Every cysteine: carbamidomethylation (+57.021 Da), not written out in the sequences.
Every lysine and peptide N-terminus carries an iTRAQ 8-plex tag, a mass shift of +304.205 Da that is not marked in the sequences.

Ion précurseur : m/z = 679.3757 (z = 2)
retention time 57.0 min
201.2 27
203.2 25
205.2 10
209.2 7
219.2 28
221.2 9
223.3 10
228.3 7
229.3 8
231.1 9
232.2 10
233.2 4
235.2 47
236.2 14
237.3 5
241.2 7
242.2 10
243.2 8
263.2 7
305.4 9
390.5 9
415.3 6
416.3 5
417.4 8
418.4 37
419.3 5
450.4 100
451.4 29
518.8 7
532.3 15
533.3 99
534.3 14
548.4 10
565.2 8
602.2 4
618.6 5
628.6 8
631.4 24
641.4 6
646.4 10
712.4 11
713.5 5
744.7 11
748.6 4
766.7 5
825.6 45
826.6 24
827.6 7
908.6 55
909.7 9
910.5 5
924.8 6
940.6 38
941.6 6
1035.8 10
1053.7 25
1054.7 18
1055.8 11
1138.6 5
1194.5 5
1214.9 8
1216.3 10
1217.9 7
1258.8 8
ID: IDLFDFQR (near certain)
Theoretical neutral mass: 1356.7345 Da | Intensity explained: 52% | Backbone bonds with an ion: 5 of 7 | Protein match: F-box/LRR-repeat protein 20 (Fbxl20, Q9QZH7) | Location: 68-75 | Precursor neutral mass: 1356.737 Da | Order not shown by the fragments: F6-R8
Fragment assignments: 450.4 -> y3; 533.3 -> b2; 908.6 -> b5; 825.6 -> y6; 940.6 -> y7; 418.4 -> b1; 451.4 -> y3 isotope; 826.6 -> y6 isotope; 534.3 -> b2 isotope; 712.4 -> y5; 646.4 -> b3; 548.4 -> y4-NH3; 909.7 -> b5 isotope; 390.5 -> a1; 565.2 -> y4; 628.6 -> b3-H2O; 941.6 -> y7 isotope; 713.5 -> y5 isotope; 419.3 -> b1 isotope; 618.6 -> a3

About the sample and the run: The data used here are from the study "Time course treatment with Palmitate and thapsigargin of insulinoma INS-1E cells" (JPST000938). This one is from Rattus rattus. The sample: material: INS-1E insulinoma cells; strain: INS-1E. Proteins were digested with trypsin. Which instrument and fragmentation? LTQ Orbitrap Velos and CID. Fragment masses are of low resolution, good to about 0.5 m/z.